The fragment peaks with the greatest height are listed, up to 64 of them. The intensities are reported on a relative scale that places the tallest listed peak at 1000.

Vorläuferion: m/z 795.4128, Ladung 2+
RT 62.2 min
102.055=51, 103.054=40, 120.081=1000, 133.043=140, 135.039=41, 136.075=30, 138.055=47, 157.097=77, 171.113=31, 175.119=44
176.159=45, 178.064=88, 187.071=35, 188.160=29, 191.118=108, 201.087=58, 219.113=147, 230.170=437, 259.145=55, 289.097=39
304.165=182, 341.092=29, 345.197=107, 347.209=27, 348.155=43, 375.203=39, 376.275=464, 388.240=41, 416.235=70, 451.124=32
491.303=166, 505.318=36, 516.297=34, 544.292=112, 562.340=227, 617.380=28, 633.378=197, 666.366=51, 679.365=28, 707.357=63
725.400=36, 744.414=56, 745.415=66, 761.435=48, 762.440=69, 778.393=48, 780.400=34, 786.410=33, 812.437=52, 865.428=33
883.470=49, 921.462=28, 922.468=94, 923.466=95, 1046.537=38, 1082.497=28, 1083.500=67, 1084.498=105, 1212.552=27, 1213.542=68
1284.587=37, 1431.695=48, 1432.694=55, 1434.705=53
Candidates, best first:
1. [TMT6plex]-DAQYASGYEK[TMT6plex]: 95%
Mods: a TMT 6/10/11-plex tag on the N-terminus and a TMT 6/10/11-plex tag on K10 | Molecular formula: C65[13C]8H110N14[15N]2O23 | Calculated monoisotopic mass: 1588.8139 Da | Backbone bonds with an ion: 8 of 9 | Source protein: Complement factor B (CFB, A0A8C0RS56) | Position in protein: 692-701 | Organism: Canis lupus | Order not fixed by the main ion series: G7-Y8
Fragment annotation: {"102.055": "E immonium", "136.075": "Y immonium", "230.170": "whole tag", "345.197": "b1", "376.275": "y1", "388.240": "a2", "416.235": "b2", "505.318": "y2", "516.297": "a3", "544.292": "b3", "679.365": "a4", "707.357": "b4", "725.400": "y4", "778.393": "b5", "786.410": "precursor-H2O++", "812.437": "y5", "865.428": "b6", "883.470": "y6", "1046.537": "y7"}

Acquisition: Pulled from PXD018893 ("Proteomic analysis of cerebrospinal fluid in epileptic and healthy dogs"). The sample was prepared from Canis lupus familiaris. Experimental condition: material: cerebrospinal fluid. Protein digestion was performed with trypsin. Analysis was carried out on Q Exactive Plus.